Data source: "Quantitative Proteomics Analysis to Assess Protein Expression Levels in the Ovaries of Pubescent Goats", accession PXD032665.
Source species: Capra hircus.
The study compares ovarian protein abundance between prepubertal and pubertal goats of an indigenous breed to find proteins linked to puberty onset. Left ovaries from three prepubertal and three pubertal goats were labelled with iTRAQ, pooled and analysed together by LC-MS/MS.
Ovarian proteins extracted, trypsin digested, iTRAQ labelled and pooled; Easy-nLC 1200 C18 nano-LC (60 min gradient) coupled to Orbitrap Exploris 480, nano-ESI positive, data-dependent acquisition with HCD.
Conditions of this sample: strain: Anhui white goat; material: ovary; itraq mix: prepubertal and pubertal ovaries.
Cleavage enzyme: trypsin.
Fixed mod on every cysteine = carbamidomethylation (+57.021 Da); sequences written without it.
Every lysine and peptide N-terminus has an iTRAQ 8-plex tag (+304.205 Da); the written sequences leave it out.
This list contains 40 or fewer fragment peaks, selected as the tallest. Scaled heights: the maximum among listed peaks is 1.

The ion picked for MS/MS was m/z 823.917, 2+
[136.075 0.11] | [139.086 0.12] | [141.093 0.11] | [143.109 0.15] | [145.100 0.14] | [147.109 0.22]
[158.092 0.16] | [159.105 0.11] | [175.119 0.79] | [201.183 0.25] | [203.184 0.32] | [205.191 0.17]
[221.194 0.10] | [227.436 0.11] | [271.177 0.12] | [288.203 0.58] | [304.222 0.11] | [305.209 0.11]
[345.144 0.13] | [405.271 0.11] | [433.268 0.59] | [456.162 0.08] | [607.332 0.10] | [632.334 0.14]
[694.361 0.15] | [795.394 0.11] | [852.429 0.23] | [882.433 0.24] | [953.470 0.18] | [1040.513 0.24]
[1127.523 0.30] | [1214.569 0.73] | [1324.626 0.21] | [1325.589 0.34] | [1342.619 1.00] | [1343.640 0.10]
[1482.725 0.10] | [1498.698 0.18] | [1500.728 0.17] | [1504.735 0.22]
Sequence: QSSSASYTNELR
Posterior probability: 99%
PTMs: only the fixed ones
Elemental formula: C61[13C]7H111N20[15N]O26
Monoisotopic mass: 1645.8214 Da
Matched intensity: 62%
Cleavages seen: 9 of 11
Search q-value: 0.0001
Taxon: Capra hircus
Residues the ladder does not order: T8-E10
Labelled peaks:
  136.075 Y immonium
  158.092 y(1)-NH3
  175.119 y(1)
  271.177 y(2)-NH3
  288.203 y(2)
  405.271 a(1)
  433.268 b(1)
  607.332 b(3)
  632.334 y(5)
  694.361 b(4)
  795.394 y(6)
  852.429 b(6)
  882.433 y(7)
  953.470 y(8)
  1040.513 y(9)
  1127.523 y(10)
  1214.569 y(11)
  1342.619 b(10)-NH3